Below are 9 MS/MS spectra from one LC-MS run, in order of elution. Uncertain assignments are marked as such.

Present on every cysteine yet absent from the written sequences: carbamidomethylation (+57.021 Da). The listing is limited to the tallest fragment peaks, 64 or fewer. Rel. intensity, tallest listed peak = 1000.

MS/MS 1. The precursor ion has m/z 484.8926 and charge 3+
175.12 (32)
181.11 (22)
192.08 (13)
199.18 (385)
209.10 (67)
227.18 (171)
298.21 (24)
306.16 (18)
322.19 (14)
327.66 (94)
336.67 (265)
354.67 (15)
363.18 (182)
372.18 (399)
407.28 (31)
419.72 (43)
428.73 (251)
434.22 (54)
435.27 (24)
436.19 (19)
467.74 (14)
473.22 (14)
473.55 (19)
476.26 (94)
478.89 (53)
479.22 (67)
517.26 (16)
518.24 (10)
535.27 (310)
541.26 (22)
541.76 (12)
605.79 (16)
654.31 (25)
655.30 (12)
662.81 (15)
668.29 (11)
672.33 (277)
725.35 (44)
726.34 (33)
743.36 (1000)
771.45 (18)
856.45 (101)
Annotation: 541.26 [y8^2] | 605.79 [y9^2] | 662.81 [y10^2] | 517.26 [y4-NH3] | 478.89 [precursor-H2O^3] | 479.22 [precursor-NH3^3]
Interpretation: QNEFRDEACRK (high)
Monoisotopic mass: 1451.6576 Da
Error: -1.1 ppm
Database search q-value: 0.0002
Precursor neutral mass: 1451.656 Da
Probably mixed in: IIAHTQMR, 2+, precursor 485.27. Ions: 175.12 [y1] | 227.18 [b2] | 298.21 [b3] | 306.16 [y2] | 434.22 [y3] | 435.27 [b4] | 535.27 [y4] | 672.33 [y5] | 743.36 [y6] | 856.45 [y7]

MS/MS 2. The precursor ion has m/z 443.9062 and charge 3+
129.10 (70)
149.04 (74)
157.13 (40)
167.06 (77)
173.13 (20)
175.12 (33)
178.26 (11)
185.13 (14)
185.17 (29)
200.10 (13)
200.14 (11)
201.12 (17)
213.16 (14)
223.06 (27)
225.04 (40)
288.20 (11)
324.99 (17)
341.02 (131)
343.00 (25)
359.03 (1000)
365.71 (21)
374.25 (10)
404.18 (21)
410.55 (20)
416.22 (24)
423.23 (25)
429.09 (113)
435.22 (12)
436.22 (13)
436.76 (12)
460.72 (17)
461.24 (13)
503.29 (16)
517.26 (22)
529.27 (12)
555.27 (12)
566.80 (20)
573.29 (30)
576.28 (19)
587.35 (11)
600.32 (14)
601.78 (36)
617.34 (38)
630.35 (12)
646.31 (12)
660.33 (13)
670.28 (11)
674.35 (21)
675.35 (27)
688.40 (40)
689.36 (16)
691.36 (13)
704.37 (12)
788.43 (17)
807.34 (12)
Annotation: 175.12 [y1] | 660.33 [y6] | 788.43 [y7] | 573.29 [y11^2] | 185.13 [b2] | 529.27 [y10-NH3^2] | 157.13 [a2]
Interpretation: AIAQASKEAGVER (high)
Monoisotopic mass: 1328.7048 Da
Error: -6.1 ppm
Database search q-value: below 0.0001
From protein: NADH dehydrogenase [ubiquinone] 1 alpha subcomplex subunit 9, mitochondrial (Ndufa9, Q9DC69)
Precursor neutral mass: 1328.697 Da

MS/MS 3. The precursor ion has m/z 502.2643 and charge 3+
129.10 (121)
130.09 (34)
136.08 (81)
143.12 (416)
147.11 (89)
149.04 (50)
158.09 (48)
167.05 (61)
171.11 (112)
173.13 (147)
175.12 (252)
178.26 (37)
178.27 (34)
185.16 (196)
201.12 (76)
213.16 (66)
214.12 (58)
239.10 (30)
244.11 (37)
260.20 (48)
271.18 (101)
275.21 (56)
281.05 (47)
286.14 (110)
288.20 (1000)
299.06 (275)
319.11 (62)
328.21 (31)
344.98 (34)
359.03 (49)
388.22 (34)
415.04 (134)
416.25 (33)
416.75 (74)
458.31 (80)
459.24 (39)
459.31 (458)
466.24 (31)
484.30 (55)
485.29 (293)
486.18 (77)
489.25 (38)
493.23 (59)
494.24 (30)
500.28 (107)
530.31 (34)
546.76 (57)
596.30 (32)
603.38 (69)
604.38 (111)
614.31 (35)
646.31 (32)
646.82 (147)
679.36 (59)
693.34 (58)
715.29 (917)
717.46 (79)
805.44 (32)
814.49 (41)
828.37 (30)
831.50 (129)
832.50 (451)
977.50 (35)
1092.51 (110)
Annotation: 147.11 [y1] | 693.34 [y6] | 977.50 [y9] | 489.25 [y9^2] | 1092.51 [y10] | 546.76 [y10^2] | 596.30 [y11^2] | 646.82 [y12^2] | 213.16 [b2] | 129.10 [y1-H2O] | 130.09 [y1-NH3] | 614.31 [b12-NH3^2] | 185.16 [a2]
Interpretation: VITVDGNICSGKNK (high)
Monoisotopic mass: 1503.7715 Da
Error: -0.3 ppm
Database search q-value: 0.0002
From protein: NADH dehydrogenase [ubiquinone] 1 alpha subcomplex subunit 10, mitochondrial (Ndufa10, Q99LC3)
Precursor neutral mass: 1503.771 Da

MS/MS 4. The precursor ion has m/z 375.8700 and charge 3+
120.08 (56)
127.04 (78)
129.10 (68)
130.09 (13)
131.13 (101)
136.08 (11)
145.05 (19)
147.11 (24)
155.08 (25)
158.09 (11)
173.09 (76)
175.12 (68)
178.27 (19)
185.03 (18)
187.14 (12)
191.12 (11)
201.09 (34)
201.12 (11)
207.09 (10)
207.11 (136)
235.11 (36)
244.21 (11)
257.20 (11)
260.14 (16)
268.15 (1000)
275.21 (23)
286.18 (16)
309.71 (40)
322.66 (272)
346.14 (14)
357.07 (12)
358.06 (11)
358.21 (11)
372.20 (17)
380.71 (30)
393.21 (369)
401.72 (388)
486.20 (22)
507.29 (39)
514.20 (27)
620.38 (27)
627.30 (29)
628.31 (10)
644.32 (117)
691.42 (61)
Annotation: 147.11 [y1] | 275.21 [y2] | 507.29 [y4] | 620.38 [y5] | 691.42 [y6] | 201.09 [b2] | 129.10 [y1-H2O] | 130.09 [y1-NH3] | 257.20 [y2-H2O] | 173.09 [a2] | 120.08 [immonium F]
Interpretation: AESFALTMKK (high)
Monoisotopic mass: 1124.5900 Da
Error: -1.6 ppm
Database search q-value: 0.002
From protein: UDP-glucuronosyltransferase 3A2 (Ugt3a2, Q8JZZ0)
Precursor neutral mass: 1124.588 Da

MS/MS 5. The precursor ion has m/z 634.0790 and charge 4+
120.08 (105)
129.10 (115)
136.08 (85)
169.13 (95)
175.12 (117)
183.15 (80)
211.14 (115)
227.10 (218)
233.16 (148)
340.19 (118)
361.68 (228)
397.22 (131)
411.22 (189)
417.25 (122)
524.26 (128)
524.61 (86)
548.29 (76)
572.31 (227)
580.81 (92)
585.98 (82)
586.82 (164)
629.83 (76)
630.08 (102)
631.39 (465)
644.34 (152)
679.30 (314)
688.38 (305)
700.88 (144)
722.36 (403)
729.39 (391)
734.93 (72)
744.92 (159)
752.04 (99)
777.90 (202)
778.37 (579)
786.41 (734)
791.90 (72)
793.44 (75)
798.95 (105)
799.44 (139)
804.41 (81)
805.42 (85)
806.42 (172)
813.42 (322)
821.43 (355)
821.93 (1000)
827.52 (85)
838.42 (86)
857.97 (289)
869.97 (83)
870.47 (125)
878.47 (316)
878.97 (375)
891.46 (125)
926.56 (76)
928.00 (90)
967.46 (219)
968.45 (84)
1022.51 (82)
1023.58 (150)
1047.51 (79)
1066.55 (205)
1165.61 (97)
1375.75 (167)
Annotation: 821.93 [y14^2] | 878.47 [y15^2] | 928.00 [y16^2] | 679.30 [b5] | 778.37 [b6] | 891.46 [b7] | 129.10 [y1-H2O] | 813.42 [y14-NH3^2] | 869.97 [y15-NH3^2] | 629.83 [precursor-NH3^4] | 120.08 [immonium F] | 136.08 [immonium Y] | 630.08 [precursor-NH3^4 M+1] | 870.47 [y15-NH3^2 M+1] | 878.97 [y15^2 M+1]
Interpretation: (-17.03)-QLYYQVLNFAM(+15.99)IVSSALM(+15.99)IWK (very low); else (-17.03)-QLYYQVLNFAMIVSSALM(+15.99)IW(+15.99)K (very low)
The site of the modification is ambiguous.
Precursor neutral mass: 2532.287 Da
Probably mixed in: GHRIEEVPELPLVVEDKVEGYK, 4+, precursor 634.59. Ions: 722.36 [b6] | 821.43 [b7] | 1165.61 [y10] | 1375.75 [y12]

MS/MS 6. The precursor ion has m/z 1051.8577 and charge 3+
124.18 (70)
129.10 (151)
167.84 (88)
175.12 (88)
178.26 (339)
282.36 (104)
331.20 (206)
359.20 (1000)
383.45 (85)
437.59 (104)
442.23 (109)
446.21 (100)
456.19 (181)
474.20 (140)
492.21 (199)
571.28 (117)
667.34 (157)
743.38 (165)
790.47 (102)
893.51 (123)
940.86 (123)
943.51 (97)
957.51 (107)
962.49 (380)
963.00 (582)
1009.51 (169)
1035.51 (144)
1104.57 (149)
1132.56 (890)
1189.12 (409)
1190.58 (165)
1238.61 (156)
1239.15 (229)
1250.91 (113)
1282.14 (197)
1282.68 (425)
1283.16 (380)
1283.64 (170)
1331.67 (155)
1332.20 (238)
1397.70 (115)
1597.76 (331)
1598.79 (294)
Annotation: 175.12 [y1] | 359.20 [y3] | 571.28 [y5] | 743.38 [y7] | 957.51 [y9] | 1104.57 [y10] | 1597.76 [y14] | 962.49 [y17^2] | 1132.56 [y20^2] | 1189.12 [y21^2] | 1282.14 [y23^2] | 1331.67 [y24^2] | 492.21 [b5] | 474.20 [b5-H2O] | 1283.16 [b24-H2O^2] | 1283.64 [b24-NH3^2] | 442.23 [internal DPTK] | 667.34 [internal PQDPTK] | 963.00 [y17^2 M+1]
Interpretation: TTASMVSVLPQDPTKPCVHFLTATPDPSR (high)
Monoisotopic mass: 3152.5635 Da
Error: -3.9 ppm
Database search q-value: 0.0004
From protein: Secernin-2 (Scrn2, Q8VCA8)
Precursor neutral mass: 3152.551 Da

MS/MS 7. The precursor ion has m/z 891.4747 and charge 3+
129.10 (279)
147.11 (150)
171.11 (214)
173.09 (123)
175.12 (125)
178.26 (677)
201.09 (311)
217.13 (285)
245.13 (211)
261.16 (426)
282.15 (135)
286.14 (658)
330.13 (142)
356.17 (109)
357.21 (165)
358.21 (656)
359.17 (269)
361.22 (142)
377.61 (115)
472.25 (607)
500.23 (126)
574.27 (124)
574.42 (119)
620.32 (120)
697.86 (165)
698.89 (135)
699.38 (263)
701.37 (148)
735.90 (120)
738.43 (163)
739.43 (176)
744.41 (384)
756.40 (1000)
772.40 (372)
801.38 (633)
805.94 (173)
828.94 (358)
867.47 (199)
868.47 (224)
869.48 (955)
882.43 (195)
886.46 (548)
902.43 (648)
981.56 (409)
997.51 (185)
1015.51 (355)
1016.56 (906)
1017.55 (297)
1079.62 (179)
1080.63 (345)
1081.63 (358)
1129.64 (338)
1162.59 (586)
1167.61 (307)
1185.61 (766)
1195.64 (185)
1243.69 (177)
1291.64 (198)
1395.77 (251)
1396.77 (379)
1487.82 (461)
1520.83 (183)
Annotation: 147.11 [y1] | 261.16 [y2] | 358.21 [y3] | 472.25 [y4] | 699.38 [y6] | 756.40 [y7] | 869.48 [y8] | 1016.56 [y9] | 1129.64 [y10] | 1243.69 [y11] | 1487.82 [y13] | 744.41 [y13^2] | 886.46 [b8] | 1185.61 [b11] | 772.40 [b14^2] | 828.94 [b15^2] | 129.10 [y1-H2O] | 735.90 [y13-NH3^2] | 1167.61 [b11-H2O] | 217.13 [internal PF-CO] | 245.13 [internal PF] | 357.21 [internal KVE] | 359.17 [internal PFN]
Interpretation: KQKVEGSEPTTPFNLFIGNLNPNK (very high)
Monoisotopic mass: 2671.3970 Da
Error: +2.0 ppm
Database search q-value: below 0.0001
From protein: Nucleolin (Ncl, P09405)
Precursor neutral mass: 2671.402 Da
Probably mixed in: GLDVDSLVIEHIQVNK, 2+, precursor 889.99. Ions: 171.11 [b2] | 286.14 [b3] | 500.23 [b5] | 738.43 [y6] | 867.47 [y7] | 1079.62 [y9]

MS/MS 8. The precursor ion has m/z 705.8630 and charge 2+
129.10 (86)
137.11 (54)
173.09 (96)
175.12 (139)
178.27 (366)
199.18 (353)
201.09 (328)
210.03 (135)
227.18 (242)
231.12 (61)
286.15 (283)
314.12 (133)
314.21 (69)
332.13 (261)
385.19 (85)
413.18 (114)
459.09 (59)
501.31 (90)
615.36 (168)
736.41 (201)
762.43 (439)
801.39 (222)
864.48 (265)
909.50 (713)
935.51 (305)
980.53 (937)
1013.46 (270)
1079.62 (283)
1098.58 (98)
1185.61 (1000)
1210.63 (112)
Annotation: 175.12 [y1] | 501.31 [y5] | 615.36 [y6] | 762.43 [y7] | 909.50 [y8] | 980.53 [y9] | 1079.62 [y10] | 1210.63 [y11] | 201.09 [b2] | 332.13 [b3] | 314.12 [b3-H2O] | 413.18 [b4-H2O] | 173.09 [a2] | 231.12 [internal MV]
Interpretation: EAMVAFFNAAIAR (very high)
Monoisotopic mass: 1409.7126 Da
Error: -0.8 ppm
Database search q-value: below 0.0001
From protein: Golgin subfamily A member 2 (Golga2, Q921M4)
Precursor neutral mass: 1409.711 Da
Probably mixed in: IISYAQGFMLLR, 2+, precursor 706.39. Ions: 227.18 [b2] | 314.21 [b3] | 736.41 [y6] | 864.48 [y7] | 935.51 [y8] | 1098.58 [y9] | 1185.61 [y10]

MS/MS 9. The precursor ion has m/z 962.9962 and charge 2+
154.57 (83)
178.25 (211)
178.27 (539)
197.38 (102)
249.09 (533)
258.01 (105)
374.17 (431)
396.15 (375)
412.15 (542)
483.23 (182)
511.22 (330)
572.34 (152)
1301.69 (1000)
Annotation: 572.34 [y6] | 1301.69 [y13] | 249.09 [b2] | 412.15 [b3] | 511.22 [b4] | 483.23 [a4]
Interpretation: TM(+15.99)YVIPFSMGPLGSPLAK (high)
Monoisotopic mass: 1923.9838 Da
Error: -3.1 ppm
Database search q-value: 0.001
From protein: Phosphoenolpyruvate carboxykinase, cytosolic [GTP] (Pck1, Q9Z2V4)
Precursor neutral mass: 1923.978 Da

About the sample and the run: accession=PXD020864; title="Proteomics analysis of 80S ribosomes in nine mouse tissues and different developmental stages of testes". The biological material was derived from Mus musculus. Recorded for this sample: material: kidney; time: adult; extract: 80S ribosome (monosome) proteins. Enzyme: trypsin. The fragmentation method was HCD, and the measurements were made on Orbitrap Fusion Lumos.